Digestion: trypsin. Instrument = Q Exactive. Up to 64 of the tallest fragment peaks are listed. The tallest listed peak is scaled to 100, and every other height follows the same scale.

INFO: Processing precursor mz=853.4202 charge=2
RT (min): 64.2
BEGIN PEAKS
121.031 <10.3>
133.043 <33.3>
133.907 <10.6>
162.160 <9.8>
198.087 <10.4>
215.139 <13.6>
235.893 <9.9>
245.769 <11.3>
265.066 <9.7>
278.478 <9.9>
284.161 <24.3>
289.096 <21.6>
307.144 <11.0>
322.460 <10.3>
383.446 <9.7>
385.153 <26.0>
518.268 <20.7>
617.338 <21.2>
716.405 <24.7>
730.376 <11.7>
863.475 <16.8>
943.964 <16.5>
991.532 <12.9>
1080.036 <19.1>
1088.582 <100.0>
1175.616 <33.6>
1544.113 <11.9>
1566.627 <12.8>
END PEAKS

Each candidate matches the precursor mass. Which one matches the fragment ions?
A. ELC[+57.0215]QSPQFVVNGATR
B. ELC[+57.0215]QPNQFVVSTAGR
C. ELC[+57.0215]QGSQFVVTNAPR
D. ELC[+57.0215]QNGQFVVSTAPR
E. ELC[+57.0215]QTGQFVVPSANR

Candidate A: ELC[+57.0215]QSPQFVVNGATR.

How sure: 99%
Peak assignments: 518.27 is y5, 617.34 is y6, 716.41 is y7, 863.48 is y8, 991.53 is y9, 1088.58 is y10, 1175.62 is y11, 385.15 is b3-18, 215.14 is a2, 289.10 is internal C[+57.0215]Q, 133.04 is Imm-C(cam)